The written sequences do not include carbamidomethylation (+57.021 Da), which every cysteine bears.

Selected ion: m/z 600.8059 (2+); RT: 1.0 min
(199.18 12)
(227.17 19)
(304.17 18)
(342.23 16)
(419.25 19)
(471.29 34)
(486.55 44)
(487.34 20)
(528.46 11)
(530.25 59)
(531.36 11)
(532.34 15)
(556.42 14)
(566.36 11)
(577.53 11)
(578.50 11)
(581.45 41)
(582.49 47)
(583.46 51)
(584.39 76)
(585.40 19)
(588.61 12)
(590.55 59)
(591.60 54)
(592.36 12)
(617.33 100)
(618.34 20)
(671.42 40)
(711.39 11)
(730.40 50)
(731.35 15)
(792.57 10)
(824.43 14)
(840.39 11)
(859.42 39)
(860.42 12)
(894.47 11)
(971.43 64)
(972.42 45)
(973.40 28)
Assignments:
- y(5)+, 617.33
- b(5)+, 584.39
- y(4)+, 530.25
- y(6)+, 730.40
- b(6)+, 671.42
- y(7)+, 859.42
- b(4)+, 471.29
- y(5)+ M+1, 618.34
- b(5)+ M+1, 585.40
- y(2)+, 304.17
- b(3)+, 342.23
- y(6)+ M+1, 731.35
- y(7)+ M+1, 860.42
- y(4)+ M+1, 531.36
- b(5)-H2O+, 566.36
Best hit: DLLELSPEER, probability 99%
Monoisotopic mass: 1199.6034 Da
Error: -5.1 ppm
Observed mass: 1199.597 Da

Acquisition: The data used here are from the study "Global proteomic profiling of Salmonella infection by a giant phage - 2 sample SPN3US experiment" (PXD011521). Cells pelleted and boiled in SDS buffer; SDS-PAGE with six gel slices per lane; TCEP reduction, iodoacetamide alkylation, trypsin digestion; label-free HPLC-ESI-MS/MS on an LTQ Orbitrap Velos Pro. Proteolytic enzyme: trypsin. The spectra were recorded on LTQ Orbitrap Velos. The fragment scans are low resolution (about ±0.5 m/z).